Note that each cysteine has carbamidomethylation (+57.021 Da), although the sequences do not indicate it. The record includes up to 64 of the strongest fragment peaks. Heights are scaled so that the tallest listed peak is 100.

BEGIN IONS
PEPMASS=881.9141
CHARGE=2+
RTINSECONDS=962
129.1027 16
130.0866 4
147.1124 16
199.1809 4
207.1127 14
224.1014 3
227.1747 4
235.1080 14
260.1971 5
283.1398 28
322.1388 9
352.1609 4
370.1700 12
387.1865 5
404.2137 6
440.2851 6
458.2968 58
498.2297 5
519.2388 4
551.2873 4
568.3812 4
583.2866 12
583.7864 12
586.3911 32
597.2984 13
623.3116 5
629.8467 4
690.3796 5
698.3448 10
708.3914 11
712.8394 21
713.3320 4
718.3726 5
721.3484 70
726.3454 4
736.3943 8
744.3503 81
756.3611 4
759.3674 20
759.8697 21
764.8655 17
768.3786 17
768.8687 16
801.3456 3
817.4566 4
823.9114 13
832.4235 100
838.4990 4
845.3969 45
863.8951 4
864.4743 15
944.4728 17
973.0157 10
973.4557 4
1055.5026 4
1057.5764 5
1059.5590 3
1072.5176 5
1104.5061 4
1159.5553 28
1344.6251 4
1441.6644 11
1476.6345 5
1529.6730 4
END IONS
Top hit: SFSPGQSQVTPQDQEK
Reliability: 99%
Molecular formula: C74H115N21O29
Calculated monoisotopic mass: 1761.8170 Da
Cleavages seen: 11 of 15
Source protein: Cleavage stimulation factor subunit 2 tau variant (CSTF2T, Q9H0L4)
Observed mass: 1761.814 Da
Stretches of unproven order: S1-F2, G5-Q6, P11-Q12, Q14-E15
What each peak is: 744.3503: y6, 721.3484: y13++, 845.3969: y7, 1159.5553: y10, 283.1398: PGQ internal, 712.8394: y13-NH3++, 944.4728: y8, 764.8655: y14++, 129.1027: y1-H2O, 147.1124: y1, 207.1127: a2, 235.1080: b2, 597.2984: PGQSQV internal, 370.1700: SPGQ internal, 322.1388: b3, 404.2137: y3, 498.2297: PGQSQ internal, 1072.5176: y9, 387.1865: y3-NH3, 1344.6251: y12, 130.0866: y1-NH3, 519.2388: y4, 726.3454: y6-H2O, 1055.5026: y9-NH3, 801.3456: b8-H2O

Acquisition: The specimen is from Homo sapiens. For these spectra the fragmentation method was HCD.